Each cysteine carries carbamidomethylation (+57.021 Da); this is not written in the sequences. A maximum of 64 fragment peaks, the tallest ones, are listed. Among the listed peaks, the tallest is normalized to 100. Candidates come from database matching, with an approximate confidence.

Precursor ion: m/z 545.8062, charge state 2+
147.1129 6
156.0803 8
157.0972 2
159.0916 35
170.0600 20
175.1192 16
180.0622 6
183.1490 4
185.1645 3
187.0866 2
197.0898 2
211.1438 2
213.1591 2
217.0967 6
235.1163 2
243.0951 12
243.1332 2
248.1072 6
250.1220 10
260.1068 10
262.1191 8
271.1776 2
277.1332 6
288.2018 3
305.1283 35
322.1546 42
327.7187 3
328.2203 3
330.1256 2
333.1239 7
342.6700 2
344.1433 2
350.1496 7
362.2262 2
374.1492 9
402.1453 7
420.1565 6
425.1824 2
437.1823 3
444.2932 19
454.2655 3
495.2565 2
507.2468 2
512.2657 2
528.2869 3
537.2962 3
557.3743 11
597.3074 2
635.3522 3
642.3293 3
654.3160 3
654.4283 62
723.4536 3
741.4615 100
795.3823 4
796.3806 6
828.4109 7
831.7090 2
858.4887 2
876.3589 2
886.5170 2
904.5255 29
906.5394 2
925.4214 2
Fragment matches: [(157.0972, "int(GV)"), (159.0916, "immonium W"), (175.1192, "y1"), (183.1490, "int(PI-CO)"), (185.1645, "int(VL-CO)"), (211.1438, "int(PI)"), (213.1591, "int(VL)"), (271.1776, "y2-NH3"), (288.2018, "y2"), (322.1546, "a2"), (327.7187, "y6^2+"), (350.1496, "b2"), (362.2262, "y7-H2O^2+"), (437.1823, "b3"), (444.2932, "y4"), (537.2962, "precursor-NH3^2+"), (557.3743, "y5"), (654.4283, "y6"), (723.4536, "y7-H2O"), (741.4615, "y7"), (886.5170, "y8-H2O"), (904.5255, "y8")]
Match: WYSPIGVLR (99%)
Molecular formula: C53H79N13O12 | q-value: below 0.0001 | Neutral mass: 1089.598 Da

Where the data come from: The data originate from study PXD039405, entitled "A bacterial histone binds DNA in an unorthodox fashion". Sample conditions: organism: Bdellovibrio bacteriovorus; material: cells; extract: whole cell extract; method: Q Exactive, HCD, 120 min gradient. The proteins underwent trypsin digestion. Fragment ions were generated by HCD.